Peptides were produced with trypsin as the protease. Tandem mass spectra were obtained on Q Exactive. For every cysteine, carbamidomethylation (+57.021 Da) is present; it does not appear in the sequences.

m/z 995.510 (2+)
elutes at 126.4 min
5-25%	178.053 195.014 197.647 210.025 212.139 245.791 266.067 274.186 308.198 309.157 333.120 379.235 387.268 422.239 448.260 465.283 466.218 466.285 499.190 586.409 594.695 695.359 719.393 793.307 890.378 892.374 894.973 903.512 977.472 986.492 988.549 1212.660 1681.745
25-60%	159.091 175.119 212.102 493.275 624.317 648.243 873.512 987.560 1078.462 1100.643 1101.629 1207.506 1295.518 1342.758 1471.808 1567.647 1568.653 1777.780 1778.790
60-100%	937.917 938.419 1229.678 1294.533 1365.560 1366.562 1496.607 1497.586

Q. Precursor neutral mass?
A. Applying (m/z − 1.00728) × 2 yields 1989.005 Da.

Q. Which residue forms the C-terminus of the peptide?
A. The residue is arginine (R).

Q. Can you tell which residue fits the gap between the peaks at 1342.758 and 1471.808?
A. That is a gap of 129.050, so it matches glutamate (E) (residue mass 129.043).

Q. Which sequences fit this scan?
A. MSGGWELELNGTEAKLVR
Posterior probability: 99%

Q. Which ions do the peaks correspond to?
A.
- y1, 175.119
- y2, 274.186
- y3, 387.268
- y5, 586.409
- y8, 873.512
- y9, 987.560
- y10, 1100.643
- y11, 1229.678
- y12, 1342.758
- y13, 1471.808
- b4, 333.120
- b6, 648.243
- b8, 890.378
- y11-NH3, 1212.660
- p-H2O 2+, 986.492
- Imm-W, 159.091
Further peaks fit a co-eluting peptide: GGPPLAMASEWVNCSCPR [z=2] - b3 212.102, b4 309.157, b5 422.239, b6 493.275, b7 624.317, y6 793.307, y7 892.374, y10 1294.533, y11 1365.560, y12 1496.607, y13 1567.647, y15 1777.780